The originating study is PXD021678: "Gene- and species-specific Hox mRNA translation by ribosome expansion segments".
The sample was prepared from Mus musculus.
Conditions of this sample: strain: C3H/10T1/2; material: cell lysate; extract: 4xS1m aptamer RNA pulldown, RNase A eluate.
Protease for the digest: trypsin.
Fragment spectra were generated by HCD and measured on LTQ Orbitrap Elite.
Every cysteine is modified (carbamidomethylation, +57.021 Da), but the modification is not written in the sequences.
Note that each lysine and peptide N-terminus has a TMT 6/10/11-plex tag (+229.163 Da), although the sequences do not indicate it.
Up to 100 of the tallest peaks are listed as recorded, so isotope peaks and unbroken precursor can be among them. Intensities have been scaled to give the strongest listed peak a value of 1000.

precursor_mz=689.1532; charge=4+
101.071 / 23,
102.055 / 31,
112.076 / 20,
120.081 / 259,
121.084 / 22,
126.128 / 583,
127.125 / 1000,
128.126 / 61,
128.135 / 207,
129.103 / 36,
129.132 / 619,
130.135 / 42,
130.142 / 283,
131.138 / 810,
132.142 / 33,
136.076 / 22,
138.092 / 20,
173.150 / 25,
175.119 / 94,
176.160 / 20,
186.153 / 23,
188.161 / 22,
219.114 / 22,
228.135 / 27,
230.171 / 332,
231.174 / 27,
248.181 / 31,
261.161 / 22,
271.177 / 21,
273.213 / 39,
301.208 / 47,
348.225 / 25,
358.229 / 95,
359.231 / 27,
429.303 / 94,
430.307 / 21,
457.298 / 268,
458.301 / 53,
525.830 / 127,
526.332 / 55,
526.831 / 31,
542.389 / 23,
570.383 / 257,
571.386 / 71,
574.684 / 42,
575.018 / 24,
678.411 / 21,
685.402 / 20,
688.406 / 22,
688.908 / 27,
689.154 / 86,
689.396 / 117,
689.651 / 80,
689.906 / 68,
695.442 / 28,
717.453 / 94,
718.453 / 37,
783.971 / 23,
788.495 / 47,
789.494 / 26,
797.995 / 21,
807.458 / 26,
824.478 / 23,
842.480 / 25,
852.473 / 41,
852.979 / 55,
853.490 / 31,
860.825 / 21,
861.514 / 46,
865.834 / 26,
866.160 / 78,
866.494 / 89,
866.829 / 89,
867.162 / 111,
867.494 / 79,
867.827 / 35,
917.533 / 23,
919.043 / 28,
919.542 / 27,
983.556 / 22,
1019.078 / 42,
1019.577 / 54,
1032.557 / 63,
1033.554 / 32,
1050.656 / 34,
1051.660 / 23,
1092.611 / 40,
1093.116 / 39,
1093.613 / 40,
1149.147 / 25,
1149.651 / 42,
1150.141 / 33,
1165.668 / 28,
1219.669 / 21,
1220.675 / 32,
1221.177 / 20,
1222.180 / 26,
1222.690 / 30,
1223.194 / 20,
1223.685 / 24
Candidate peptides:
  AGVLFAEDQAKDLLEKYR: 0.99
Mods: only the fixed ones; Molecular formula: C117[13C]12H208N27[15N]3O35; Monoisotopic mass: 2752.5732 Da; Mass error: +3.8 ppm; Share of listed intensity explained: 82%; Cleavages seen: 12 of 17; From protein: Processing of 1, ribonuclease P/MRP family, (S. cerevisiae) (Pop1, Q8K205); Organism: Mus musculus; Observed mass: 2752.584 Da; Order taken from the database: Q9-D12, K16-Y17
Peak identities: 175.119 y1, 695.442 y3, 348.225 y3(2+), 824.478 y4, 1050.656 y6, 525.830 y6(2+), 861.514 y10(2+), 574.684 y10(3+), 919.043 y11(2+), 983.556 y12(2+), 1019.078 y13(2+), 1092.611 y14(2+), 301.208 b1, 358.229 b2, 457.298 b3, 570.383 b4, 717.453 b5, 788.495 b6, 917.533 b7, 1032.557 b8, 852.473 b12(2+), 678.411 y3-17, 807.458 y4-17, 273.213 a1, 429.303 a3, 542.389 a4, 689.154 p(4+), 219.114 internal FA, 261.161 internal LF, 101.071 Q immonium, 102.055 E immonium, 120.081 F immonium, 136.076 Y immonium, 230.171 intact tag, 126.128 reporter ion, 127.125 reporter ion, 128.126 reporter ion, 128.135 reporter ion, 129.132 reporter ion, 130.135 reporter ion, 130.142 reporter ion, 131.138 reporter ion, 121.084 F immonium M+1, 132.142 reporter ion M+1, 231.174 intact tag M+1, 359.231 b2 M+1, 430.307 a3 M+1, 458.301 b3 M+1, 526.332 y6(2+) M+1, 526.831 y6(2+) M+2, 571.386 b4 M+1, 575.018 y10(3+) M+1, 718.453 b5 M+1, 789.494 b6 M+1, 852.979 b12(2+) M+1, 919.542 y11(2+) M+1, 1019.577 y13(2+) M+1, 1033.554 b8 M+1, 1051.660 y6 M+1, 1093.116 y14(2+) M+1, 1093.613 y14(2+) M+2